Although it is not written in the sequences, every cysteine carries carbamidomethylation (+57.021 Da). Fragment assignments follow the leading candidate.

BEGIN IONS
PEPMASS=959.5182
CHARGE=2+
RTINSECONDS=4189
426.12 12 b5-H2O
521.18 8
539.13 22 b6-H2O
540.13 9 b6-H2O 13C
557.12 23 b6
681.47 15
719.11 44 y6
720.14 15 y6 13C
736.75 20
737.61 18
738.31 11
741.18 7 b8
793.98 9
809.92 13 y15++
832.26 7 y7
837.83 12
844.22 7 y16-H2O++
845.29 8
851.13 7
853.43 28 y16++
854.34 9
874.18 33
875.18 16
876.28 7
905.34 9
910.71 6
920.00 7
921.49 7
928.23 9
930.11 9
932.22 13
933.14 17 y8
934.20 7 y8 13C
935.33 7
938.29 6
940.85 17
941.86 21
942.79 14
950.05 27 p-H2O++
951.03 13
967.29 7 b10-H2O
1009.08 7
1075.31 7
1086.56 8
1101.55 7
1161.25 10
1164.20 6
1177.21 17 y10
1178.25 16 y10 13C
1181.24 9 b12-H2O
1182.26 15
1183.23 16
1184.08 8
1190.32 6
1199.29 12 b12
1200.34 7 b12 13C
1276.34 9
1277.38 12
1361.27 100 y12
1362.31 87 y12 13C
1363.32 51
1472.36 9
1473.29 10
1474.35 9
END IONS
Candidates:
1. VLSGSLPSPFTISQTDLR | highly likely, 90%
PTMs: none | Explained intensity: 50% | Bonds covered: 7 of 17 | Peptide ends: one end was not made by the enzyme | Stretches of unproven order: V1-L2, G4-L6, P7-S8, P9-F10, S13-R18

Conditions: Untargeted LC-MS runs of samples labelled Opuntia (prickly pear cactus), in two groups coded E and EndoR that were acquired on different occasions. Proteins were cut into peptides with trypsin. MS2 fragmentation method: CID. Fragments were measured at unit resolution, so match them within 0.5 m/z.